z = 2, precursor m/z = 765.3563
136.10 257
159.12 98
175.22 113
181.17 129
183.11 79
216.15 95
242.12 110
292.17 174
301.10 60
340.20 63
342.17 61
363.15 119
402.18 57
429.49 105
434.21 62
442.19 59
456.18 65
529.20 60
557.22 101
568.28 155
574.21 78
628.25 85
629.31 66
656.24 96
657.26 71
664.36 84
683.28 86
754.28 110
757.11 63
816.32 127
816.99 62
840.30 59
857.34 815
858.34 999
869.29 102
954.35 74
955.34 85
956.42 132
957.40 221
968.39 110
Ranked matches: {"GDTNWVPPEMVER": "fairly high, 90%"}
Molecular formula: C66H100N18O22S
Calculated monoisotopic mass: 1528.6980 Da
Precursor mass error: +0.0 ppm
Share of listed intensity explained: 31%
Bond coverage: 3 of 12
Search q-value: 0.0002
Residues whose order the peaks leave open: G1-W5, P7-E12
Marked peaks:
  159.12 immonium W
  175.22 y1
  429.49 y7++
  557.22 b5-NH3
  574.21 b5
  656.24 b6-NH3
  840.30 y7-NH3
  857.34 y7
  956.42 y8
  968.39 a9

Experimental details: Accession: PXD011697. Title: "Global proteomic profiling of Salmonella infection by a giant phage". Derived from Salmonella phage SPN3US. Sample conditions: material: cells; medium: M9CA medium with glucose. Cleaved with trypsin. The spectra were recorded on Orbitrap Fusion Lumos. Fragment m/z values are accurate only to about 0.5.